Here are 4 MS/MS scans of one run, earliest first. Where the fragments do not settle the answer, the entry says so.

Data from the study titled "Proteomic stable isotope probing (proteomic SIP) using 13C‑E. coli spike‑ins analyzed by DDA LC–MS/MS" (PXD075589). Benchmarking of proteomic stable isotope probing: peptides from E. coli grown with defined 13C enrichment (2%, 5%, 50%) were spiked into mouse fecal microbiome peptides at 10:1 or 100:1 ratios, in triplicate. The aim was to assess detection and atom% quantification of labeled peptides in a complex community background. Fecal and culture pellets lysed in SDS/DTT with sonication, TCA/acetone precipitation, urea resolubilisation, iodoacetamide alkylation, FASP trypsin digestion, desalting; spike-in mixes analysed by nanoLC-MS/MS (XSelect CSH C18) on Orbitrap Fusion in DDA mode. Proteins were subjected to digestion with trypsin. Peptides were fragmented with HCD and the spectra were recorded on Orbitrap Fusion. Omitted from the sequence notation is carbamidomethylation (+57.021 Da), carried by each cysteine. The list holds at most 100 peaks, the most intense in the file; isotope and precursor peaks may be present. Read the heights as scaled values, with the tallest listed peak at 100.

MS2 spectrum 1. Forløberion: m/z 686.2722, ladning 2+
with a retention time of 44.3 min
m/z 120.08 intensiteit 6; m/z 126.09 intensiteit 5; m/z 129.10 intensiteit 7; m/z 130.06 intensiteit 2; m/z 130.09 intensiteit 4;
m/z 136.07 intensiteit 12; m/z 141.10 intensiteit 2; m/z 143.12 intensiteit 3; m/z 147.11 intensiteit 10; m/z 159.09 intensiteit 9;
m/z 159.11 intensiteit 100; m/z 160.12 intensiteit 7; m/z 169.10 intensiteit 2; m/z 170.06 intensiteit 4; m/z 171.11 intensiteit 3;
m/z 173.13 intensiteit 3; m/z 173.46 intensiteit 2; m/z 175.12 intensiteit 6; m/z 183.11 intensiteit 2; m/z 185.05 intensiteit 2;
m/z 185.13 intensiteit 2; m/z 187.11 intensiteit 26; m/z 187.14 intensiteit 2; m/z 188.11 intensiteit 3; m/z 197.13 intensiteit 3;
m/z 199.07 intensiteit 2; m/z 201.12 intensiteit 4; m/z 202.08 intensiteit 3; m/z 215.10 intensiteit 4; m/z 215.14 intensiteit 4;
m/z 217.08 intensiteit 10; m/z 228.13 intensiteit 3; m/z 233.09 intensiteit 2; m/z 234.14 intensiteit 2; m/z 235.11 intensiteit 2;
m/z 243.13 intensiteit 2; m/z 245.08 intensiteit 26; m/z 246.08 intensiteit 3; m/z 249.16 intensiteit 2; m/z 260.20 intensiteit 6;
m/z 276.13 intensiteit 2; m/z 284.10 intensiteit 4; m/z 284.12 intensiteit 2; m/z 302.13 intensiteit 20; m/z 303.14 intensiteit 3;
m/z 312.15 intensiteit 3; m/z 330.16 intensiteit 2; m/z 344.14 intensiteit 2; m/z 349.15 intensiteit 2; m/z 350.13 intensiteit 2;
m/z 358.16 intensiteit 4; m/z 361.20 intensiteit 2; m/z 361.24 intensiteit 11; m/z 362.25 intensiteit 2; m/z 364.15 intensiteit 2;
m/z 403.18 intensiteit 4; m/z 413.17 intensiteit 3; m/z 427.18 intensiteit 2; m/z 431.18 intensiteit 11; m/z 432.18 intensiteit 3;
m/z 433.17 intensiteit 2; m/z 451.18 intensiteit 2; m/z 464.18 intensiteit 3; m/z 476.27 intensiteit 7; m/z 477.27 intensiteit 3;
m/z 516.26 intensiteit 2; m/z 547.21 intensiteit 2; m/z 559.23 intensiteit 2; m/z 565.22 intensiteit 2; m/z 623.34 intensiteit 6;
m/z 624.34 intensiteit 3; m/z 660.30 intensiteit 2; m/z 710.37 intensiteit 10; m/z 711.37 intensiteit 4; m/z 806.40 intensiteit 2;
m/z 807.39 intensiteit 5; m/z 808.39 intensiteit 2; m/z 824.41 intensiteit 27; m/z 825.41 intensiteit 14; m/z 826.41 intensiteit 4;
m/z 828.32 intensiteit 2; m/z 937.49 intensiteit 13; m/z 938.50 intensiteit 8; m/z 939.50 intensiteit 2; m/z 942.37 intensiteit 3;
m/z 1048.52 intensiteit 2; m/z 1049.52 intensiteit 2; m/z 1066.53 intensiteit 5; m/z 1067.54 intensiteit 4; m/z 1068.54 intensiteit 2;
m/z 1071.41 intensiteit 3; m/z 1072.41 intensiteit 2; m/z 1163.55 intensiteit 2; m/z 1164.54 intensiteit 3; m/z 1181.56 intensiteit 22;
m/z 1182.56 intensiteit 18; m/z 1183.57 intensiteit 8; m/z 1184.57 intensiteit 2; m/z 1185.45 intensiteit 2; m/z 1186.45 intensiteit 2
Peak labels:
mz,ion
175.12,y1
361.20,y2
828.32,y5
942.37,y6
1071.41,y7
1185.45,y8
284.10,b2-NH3
120.08,imm F
159.09,imm W
1072.41,y7 13C
1186.45,y8 13C
Candidate peptides:
  WNENCCFWR 90%
Elemental formula: C60H78N18O16S2; Monoisotopic mass: 1370.5285 Da; Intensity explained: 7%; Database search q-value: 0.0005

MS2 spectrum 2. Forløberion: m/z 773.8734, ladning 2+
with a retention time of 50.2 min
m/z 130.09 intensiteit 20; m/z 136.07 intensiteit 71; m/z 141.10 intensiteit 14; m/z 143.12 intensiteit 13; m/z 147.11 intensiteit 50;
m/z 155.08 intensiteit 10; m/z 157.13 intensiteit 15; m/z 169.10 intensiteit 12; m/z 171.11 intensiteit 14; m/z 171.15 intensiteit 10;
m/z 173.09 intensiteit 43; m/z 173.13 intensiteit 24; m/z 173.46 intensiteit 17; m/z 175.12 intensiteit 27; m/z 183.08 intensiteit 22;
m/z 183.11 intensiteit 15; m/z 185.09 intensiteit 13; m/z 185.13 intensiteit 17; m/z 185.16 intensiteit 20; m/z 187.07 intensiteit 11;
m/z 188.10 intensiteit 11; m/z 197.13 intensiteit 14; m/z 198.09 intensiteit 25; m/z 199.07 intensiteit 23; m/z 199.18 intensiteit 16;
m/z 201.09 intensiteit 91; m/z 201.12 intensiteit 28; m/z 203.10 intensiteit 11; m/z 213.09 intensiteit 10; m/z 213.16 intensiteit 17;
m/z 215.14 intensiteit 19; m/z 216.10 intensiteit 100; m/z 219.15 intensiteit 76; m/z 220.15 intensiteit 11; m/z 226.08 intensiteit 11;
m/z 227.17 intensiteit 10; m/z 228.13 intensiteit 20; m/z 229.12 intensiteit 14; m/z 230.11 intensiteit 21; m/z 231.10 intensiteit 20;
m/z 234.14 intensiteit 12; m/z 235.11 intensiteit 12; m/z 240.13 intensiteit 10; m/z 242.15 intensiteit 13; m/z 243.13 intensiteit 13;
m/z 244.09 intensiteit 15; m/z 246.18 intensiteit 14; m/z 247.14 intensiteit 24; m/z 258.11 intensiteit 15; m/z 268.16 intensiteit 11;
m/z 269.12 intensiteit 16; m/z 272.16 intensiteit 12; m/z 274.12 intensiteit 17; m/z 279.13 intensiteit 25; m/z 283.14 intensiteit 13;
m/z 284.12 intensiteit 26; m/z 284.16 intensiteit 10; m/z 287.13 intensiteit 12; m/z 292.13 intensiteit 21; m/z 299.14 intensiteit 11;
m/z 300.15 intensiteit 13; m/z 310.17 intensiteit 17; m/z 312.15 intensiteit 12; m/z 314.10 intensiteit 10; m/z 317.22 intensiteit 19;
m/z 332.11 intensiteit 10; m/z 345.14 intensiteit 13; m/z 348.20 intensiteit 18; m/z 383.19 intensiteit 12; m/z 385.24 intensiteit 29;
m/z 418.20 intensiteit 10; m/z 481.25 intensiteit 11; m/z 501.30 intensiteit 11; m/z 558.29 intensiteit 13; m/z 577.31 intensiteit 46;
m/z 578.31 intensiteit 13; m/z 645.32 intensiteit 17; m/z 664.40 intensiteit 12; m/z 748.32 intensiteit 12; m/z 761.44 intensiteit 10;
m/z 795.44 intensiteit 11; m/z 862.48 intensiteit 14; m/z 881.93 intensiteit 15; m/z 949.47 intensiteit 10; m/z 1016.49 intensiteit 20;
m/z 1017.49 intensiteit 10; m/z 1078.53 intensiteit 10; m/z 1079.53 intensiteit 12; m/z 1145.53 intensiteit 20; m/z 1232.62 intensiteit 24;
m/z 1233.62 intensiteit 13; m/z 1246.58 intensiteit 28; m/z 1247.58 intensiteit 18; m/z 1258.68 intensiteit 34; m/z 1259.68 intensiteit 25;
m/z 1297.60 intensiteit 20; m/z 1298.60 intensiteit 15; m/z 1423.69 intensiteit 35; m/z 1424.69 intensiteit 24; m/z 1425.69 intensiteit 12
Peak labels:
mz,ion
147.11,y1
310.17,y2
558.29,y4
645.32,y5
1016.49,y8
1145.53,y9
1246.58,y10
201.09,b2
300.15,b3
130.09,y1-NH3
183.08,b2-H2O
383.19,b4-H2O
173.09,a2
272.16,a3
136.07,imm Y
1017.49,y8 13C
1247.58,y10 13C
Candidate peptides:
  AEVTEEELSTFYK via the M+1 peak 99%
Elemental formula: C69H104N14O26; Monoisotopic mass: 1544.7246 Da; Intensity explained: 24%; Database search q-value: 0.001

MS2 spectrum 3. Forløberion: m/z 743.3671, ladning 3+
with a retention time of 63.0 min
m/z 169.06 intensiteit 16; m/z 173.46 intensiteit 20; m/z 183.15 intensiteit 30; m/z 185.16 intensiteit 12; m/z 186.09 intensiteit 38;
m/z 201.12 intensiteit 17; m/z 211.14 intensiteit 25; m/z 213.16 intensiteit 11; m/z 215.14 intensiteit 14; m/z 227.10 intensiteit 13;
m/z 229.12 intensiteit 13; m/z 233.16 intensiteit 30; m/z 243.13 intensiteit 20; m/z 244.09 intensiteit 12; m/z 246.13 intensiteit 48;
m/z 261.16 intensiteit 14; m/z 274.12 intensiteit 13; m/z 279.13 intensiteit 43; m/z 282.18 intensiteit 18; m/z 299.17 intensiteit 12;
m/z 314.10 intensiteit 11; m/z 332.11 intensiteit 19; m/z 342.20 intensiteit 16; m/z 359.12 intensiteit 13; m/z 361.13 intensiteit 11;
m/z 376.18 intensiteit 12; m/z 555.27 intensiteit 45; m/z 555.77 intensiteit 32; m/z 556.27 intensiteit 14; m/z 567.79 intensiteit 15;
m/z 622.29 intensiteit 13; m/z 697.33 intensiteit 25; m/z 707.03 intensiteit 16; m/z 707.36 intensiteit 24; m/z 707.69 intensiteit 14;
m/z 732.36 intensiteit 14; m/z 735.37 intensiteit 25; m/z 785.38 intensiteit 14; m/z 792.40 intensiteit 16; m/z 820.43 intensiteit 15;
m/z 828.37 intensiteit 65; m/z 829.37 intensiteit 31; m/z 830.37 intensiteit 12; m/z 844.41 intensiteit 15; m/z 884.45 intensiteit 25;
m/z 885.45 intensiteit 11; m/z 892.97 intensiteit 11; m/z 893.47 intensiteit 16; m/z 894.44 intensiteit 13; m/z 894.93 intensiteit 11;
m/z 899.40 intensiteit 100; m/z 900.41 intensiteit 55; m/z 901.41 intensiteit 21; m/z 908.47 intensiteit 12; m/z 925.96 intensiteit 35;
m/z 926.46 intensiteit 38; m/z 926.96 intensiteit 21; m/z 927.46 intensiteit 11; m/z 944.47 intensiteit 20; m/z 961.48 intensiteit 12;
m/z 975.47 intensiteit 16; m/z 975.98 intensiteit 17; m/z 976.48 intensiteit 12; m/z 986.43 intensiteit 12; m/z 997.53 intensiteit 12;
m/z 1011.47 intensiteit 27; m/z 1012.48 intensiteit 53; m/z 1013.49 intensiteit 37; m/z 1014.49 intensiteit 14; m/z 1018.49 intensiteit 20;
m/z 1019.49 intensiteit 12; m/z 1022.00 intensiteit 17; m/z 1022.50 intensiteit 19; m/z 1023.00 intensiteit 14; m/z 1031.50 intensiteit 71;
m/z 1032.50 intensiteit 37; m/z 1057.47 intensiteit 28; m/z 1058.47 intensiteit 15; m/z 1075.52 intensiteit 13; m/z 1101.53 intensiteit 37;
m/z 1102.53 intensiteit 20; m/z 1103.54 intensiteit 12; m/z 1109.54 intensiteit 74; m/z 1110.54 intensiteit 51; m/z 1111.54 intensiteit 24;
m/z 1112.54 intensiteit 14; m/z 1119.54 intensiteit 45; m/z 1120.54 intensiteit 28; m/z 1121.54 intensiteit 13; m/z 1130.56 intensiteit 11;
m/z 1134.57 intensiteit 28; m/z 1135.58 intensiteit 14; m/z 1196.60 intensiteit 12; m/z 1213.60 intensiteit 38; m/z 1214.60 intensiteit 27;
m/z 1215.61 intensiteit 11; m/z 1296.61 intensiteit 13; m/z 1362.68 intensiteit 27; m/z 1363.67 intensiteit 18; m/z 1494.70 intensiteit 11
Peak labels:
mz,ion
279.13,y2
697.33,y5
828.37,y6
899.40,y7
1012.48,y8
1109.54,y9
555.27,y9++
1022.00,y18++
186.09,b2
299.17,b3
622.29,b6
735.37,b7
792.40,b8
1018.49,b10
1119.54,b11
975.47,b18++
169.06,b2-NH3
1101.53,b11-H2O
282.18,int(PLA)
555.77,y9++ 13C
556.27,y9++ 13C2
829.37,y6 13C
830.37,y6 13C2
900.41,y7 13C
901.41,y7 13C2
975.98,b18++ 13C
976.48,b18++ 13C2
1013.49,y8 13C
1014.49,y8 13C2
1019.49,b10 13C
1022.50,y18++ 13C
1023.00,y18++ 13C2
1102.53,b11-H2O 13C
1103.54,b11-H2O 13C2
1110.54,y9 13C
1111.54,y9 13C2
1112.54,y9 13C3
1120.54,b11 13C
1121.54,b11 13C2
Candidate peptides:
  GQLEGHLGPETPLAMDRFPY 99%
Elemental formula: C100H150N26O30S; Monoisotopic mass: 2227.0732 Da; Intensity explained: 49%; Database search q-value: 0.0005

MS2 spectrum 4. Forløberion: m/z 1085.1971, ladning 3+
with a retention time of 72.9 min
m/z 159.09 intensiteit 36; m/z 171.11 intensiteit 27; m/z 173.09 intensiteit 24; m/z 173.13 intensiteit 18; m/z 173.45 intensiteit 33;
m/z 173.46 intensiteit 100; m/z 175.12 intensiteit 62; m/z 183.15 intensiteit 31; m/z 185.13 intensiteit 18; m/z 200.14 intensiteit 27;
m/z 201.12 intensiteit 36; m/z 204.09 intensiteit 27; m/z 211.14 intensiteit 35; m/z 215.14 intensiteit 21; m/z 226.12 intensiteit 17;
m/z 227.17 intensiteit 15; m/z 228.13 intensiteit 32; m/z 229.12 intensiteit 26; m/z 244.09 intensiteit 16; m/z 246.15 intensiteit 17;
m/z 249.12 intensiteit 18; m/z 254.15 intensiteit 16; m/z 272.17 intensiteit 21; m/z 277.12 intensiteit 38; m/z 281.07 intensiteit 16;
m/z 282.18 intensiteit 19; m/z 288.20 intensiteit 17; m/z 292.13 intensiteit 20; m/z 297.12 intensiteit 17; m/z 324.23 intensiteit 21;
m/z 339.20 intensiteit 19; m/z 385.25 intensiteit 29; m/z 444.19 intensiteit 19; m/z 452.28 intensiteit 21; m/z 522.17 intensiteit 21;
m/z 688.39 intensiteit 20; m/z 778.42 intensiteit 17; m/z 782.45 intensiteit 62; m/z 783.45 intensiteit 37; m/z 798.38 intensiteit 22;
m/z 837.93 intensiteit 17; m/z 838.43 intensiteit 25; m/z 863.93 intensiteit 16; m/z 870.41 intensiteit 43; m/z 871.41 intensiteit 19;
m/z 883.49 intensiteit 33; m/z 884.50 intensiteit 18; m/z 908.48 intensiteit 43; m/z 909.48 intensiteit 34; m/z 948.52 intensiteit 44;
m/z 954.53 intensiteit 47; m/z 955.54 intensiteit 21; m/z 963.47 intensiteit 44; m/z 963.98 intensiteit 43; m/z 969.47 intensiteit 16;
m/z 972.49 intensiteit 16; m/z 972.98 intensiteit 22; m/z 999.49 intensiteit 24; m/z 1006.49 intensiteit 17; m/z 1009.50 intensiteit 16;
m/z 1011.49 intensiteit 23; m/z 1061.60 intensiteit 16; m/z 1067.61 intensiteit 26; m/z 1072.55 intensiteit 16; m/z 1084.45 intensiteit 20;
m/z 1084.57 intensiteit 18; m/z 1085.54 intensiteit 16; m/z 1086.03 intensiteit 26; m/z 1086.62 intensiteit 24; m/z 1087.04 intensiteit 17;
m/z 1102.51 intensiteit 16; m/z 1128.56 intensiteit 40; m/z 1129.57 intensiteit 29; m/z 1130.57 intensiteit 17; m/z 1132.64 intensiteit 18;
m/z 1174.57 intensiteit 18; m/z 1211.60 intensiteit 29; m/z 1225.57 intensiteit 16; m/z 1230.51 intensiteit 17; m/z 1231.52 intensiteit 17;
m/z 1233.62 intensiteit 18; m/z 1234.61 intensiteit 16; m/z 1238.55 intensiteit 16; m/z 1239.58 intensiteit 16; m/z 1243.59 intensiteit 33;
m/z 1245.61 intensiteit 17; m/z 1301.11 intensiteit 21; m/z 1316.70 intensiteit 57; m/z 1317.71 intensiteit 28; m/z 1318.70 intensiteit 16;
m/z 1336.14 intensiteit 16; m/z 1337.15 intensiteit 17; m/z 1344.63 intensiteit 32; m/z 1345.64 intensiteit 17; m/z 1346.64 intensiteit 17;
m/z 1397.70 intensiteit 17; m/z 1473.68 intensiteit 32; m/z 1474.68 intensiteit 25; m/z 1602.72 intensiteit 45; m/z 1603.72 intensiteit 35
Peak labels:
mz,ion
175.12,y1
288.20,y2
385.25,y3
782.45,y7
883.49,y8
954.53,y9
1067.61,y10
228.13,b2
1238.55,b11
999.49,y19-NH3++
200.14,a2
783.45,y7 13C
884.50,y8 13C
955.54,y9 13C
Candidate peptides:
  NIASEYGEFNIQCN(+0.98)GLGPGYIATPQTAPLR via the M+1 peak 75%
  something unlisted 25%